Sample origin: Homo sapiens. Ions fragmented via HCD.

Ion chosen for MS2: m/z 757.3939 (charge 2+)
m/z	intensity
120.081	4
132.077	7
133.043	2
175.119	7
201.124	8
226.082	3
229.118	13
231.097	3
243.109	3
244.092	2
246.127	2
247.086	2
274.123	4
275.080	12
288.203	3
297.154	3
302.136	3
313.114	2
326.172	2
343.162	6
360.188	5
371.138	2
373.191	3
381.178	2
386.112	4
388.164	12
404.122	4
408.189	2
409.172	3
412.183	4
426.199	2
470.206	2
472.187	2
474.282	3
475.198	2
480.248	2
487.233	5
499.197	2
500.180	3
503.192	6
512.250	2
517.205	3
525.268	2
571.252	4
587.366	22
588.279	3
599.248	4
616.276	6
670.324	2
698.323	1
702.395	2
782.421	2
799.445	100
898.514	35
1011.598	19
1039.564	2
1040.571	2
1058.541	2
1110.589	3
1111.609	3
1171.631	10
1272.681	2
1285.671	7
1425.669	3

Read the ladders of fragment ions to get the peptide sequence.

The neutral mass is 1512.773 Da for the 2+ precursor at m/z 757.3939.

Series: y; read from: C-terminus; start: water plus a proton (19.018):
y1 175.119: +156.101 = R
y2 288.203: +113.084 = L/I
y3 474.282: +186.079 = W
y4 587.366: +113.084 = L/I
y5 702.395: +115.029 = D
y6 799.445: +97.050 = P
y7 898.514: +99.069 = V
y8 1011.598: +113.084 = L/I
y9 1171.631: +160.033 = C(+57.02)
y10 1285.671: +114.040 = N
Final y -> MH+: 228.11 = a gap that fits D + L/I, or E + V, or M + P (order open)

From a start of one proton (1.007), the b ions read from the N-terminal end:
b2 229.118: +228.111 = a gap that fits D + L/I, or E + V, or M + P (order open)
b3 343.162: +114.044 = N
b4 503.192: +160.030 = C(+57.02)
b5 616.276: +113.084 = L/I

The steps fix {228.111}NC[+57.0215]LVPDLWLR, where a mass stands for residues that they leave open. Read L as L or I.

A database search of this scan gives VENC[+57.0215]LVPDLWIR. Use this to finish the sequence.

The gap of 228.111 is VE, calculated 228.111.
Whole peptide: calculated 1512.776 Da, measured 1512.773.

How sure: 0.99
Annotated peaks: y6 = 799.45, y7 = 898.51, y4 = 587.37, y8 = 1011.60, b2 = 229.12, int. NC[+57.0215] = 275.08, int. NC[+57.0215]L = 388.16, y9 = 1171.63, a2 = 201.12, y10 = 1285.67, y1 = 175.12, b4 = 503.19, b3 = 343.16, b5 = 616.28, int. NC[+57.0215]LV = 487.23, int. ENC[+57.0215] = 404.12, b5-NH3 = 599.25, int. ENC[+57.0215]-H2O = 386.11, int. C[+57.0215]L = 274.12, int. EN-H2O = 226.08, y3 = 474.28, int. ENC[+57.0215]L = 517.21, a5 = 588.28, int. C[+57.0215]LV = 373.19, y2 = 288.20, int. EN = 244.09, int. NC[+57.0215]-CO = 247.09, y5 = 702.40, y6-NH3 = 782.42, int. PDLW = 512.25, imm C(cam) = 133.04, int. PDL = 326.17, int. C[+57.0215]L-CO = 246.13, a4 = 475.20, b6-NH3 = 698.32